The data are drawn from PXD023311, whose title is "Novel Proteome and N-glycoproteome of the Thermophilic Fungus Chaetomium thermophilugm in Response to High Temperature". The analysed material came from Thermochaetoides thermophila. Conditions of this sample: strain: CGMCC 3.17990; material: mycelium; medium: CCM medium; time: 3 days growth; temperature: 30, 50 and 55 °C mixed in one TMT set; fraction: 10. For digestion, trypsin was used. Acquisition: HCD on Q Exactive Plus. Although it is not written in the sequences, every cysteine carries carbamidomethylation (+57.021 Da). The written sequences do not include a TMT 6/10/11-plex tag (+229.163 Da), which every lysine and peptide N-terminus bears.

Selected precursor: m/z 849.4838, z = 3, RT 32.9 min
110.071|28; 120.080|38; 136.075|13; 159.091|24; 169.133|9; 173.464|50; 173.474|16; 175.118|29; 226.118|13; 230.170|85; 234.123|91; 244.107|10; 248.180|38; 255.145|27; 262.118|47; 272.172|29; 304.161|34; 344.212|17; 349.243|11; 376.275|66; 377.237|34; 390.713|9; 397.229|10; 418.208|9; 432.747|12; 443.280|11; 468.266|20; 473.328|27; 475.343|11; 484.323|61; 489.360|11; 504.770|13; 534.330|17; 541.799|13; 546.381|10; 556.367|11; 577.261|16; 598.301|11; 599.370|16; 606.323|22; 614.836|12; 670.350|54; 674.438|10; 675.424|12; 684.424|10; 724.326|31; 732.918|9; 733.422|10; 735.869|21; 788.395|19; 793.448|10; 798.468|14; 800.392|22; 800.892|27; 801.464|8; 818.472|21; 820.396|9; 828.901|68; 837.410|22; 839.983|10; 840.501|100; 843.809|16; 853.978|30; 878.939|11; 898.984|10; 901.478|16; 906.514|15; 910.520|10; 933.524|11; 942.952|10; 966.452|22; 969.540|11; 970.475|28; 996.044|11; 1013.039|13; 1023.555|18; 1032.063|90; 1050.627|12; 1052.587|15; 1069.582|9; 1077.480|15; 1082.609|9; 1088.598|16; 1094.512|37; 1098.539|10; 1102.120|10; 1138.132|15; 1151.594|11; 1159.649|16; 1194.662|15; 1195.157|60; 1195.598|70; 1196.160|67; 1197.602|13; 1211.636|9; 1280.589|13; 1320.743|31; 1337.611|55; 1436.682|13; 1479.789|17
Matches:
* NVLQNLRPGGWIEIQDIVPR - 99%
PTMs: only the fixed ones; Formula: C112[13C]4H189N32[15N]O31; Precursor mass error: -1.4 ppm; Explained intensity: 31%; Cleavages seen: 14 of 19; Protein: Methyltransferase domain-containing protein (CTHT_0030420, G0S3S1); Organism: Chaetomium thermophilum; Residues whose order the peaks leave open: L6-R7, P8-W11, Q15-D16
Annotation: 175.118 y1, 272.172 y2, 484.323 y4, 840.501 y7, 969.540 y8, 1082.609 y9, 1479.789 y13, 996.044 y17^2, 1052.587 y18^2, 1102.120 y19^2, 344.212 b1, 443.280 b2, 556.367 b3, 684.424 b4, 798.468 b5, 534.330 b7^2, 732.918 b11^2, 853.978 b13^2, 910.520 b14^2, 1032.063 b16^2, 1088.598 b17^2, 1138.132 b18^2, 255.145 y2-17, 1050.627 b7-17, 1023.555 b16-17^2, 843.809 parent-17^3, 159.091 immonium W, 230.170 cleaved tag, 733.422 b11^2+i